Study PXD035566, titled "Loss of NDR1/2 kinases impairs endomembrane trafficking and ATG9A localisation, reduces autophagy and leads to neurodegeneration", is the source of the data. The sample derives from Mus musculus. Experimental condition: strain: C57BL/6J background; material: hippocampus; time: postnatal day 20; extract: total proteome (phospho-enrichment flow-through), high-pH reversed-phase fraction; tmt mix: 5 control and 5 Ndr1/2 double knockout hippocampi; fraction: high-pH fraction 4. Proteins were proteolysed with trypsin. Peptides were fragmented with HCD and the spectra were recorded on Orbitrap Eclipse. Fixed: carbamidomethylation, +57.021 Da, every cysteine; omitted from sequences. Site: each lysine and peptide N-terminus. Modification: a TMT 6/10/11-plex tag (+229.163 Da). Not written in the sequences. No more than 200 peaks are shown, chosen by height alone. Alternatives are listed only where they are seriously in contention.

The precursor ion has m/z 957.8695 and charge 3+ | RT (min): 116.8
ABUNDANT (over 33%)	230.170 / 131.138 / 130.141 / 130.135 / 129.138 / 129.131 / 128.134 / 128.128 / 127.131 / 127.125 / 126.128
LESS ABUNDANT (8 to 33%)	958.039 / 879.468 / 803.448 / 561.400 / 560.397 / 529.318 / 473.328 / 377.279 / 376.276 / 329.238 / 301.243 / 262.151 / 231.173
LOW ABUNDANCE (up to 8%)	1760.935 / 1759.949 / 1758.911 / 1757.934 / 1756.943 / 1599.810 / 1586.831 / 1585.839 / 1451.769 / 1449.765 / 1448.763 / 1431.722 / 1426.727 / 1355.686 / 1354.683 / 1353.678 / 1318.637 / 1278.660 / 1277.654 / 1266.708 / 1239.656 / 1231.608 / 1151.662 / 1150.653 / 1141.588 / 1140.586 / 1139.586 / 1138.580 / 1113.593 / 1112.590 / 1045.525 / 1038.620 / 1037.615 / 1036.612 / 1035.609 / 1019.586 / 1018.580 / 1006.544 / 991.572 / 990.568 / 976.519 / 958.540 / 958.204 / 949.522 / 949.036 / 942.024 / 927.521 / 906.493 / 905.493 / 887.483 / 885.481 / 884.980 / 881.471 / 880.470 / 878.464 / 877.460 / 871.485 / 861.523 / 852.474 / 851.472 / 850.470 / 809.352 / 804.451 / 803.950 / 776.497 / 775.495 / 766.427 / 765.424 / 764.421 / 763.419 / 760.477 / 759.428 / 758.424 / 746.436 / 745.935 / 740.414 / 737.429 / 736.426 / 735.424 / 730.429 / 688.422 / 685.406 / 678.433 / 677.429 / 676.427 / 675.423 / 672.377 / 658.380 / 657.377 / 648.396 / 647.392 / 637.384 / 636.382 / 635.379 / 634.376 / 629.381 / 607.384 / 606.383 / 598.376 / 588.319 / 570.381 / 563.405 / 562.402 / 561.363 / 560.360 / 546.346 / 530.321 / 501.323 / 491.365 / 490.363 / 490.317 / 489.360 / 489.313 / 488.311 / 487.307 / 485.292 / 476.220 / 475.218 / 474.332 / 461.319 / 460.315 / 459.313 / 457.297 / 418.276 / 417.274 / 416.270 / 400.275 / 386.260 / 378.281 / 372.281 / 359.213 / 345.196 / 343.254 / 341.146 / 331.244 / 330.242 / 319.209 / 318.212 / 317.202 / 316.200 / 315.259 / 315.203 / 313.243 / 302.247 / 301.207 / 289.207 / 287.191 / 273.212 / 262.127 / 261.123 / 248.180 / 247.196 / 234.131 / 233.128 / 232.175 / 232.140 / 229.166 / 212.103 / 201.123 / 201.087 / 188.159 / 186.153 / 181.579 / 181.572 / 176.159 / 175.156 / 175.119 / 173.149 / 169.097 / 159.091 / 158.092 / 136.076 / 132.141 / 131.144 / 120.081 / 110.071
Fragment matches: {"376.28": "y1 +K", "473.33": "y2 +P", "560.36": "y3 +S", "647.39": "y4 +S", "760.48": "y5 +L", "861.52": "y6 +T", "990.57": "y7 +E", "1266.71": "y9 +YL", "927.52": "y12 2+ +KDD", "329.24": "b1 +V", "400.28": "b2 +A", "529.32": "b3 +E", "657.38": "b4 +Q", "758.42": "b5 +T", "905.49": "b6 +F", "1018.58": "b7 +I", "688.42": "b8 2+ +K", "745.94": "b9 2+ +D", "803.45": "b10 2+ +D", "884.98": "b11 2+ +Y", "629.38": "y4-H2O", "740.41": "b5-H2O", "887.48": "b6-H2O", "1239.66": "b18-H2O 2+", "301.24": "a1", "372.28": "a2", "501.32": "a3", "730.43": "a5", "588.32": "internal KDD", "120.08": "imm F", "136.08": "imm Y", "230.17": "intact tag", "126.13": "tag reporter", "127.13": "tag reporter", "127.13": "tag reporter", "128.13": "tag reporter", "128.13": "tag reporter", "129.13": "tag reporter", "129.14": "tag reporter", "130.14": "tag reporter", "130.14": "tag reporter", "131.14": "tag reporter", "131.14": "tag reporter", "132.14": "tag reporter M+1", "231.17": "intact tag M+1", "232.18": "intact tag M+2", "302.25": "a1 M+1", "330.24": "b1 M+1", "331.24": "b1 M+2", "377.28": "y1 M+1", "378.28": "y1 M+2", "474.33": "y2 M+1", "530.32": "b3 M+1", "561.36": "y3 M+1", "648.40": "y4 M+1", "658.38": "b4 M+1", "759.43": "b5 M+1", "803.95": "b10 2+ M+1", "804.45": "b10 2+ M+2", "885.48": "b11 2+ M+1", "906.49": "b6 M+1", "991.57": "y7 M+1", "1019.59": "b7 M+1"}
Proposed peptides:
#1 VAEQTFIKDDYLETLSSPK - 99%
Chemical formula: C122[13C]12H214N25[15N]3O40; Monoisotopic mass: 2870.5886 Da; Taxon: Mus musculus